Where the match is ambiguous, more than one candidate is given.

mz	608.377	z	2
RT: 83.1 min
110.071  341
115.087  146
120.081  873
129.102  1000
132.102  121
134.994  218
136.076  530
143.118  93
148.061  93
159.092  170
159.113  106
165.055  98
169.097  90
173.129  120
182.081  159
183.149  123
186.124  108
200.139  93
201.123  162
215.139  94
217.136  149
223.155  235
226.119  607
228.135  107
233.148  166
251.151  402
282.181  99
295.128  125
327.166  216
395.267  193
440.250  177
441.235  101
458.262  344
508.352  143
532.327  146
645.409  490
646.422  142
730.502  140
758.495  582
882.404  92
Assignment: HLPLALLPQTL
Reliability: very high
Mods: none
Formula: C58H98N14O14
Calculated monoisotopic mass: 1214.7387 Da
Peak annotations: 110.071 is immonium H; 132.102 is y1; 215.139 is y2-18; 223.155 is a2; 233.148 is y2; 251.151 is b2; 282.181 is int. PLA; 327.166 is int. PQT; 395.267 is int. LPLA; 440.250 is y4-18; 441.235 is y4-17; 458.262 is y4; 508.352 is int. PLALL; 532.327 is b5; 645.409 is b6; 730.502 is a7; 758.495 is b7

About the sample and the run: The study's record names Escherichia coli and Homo sapiens. The sample: strain: A549; material: cells. No protease digestion was performed before the peptides were measured. Precursors were fragmented using HCD; instrument: Orbitrap Exploris 480.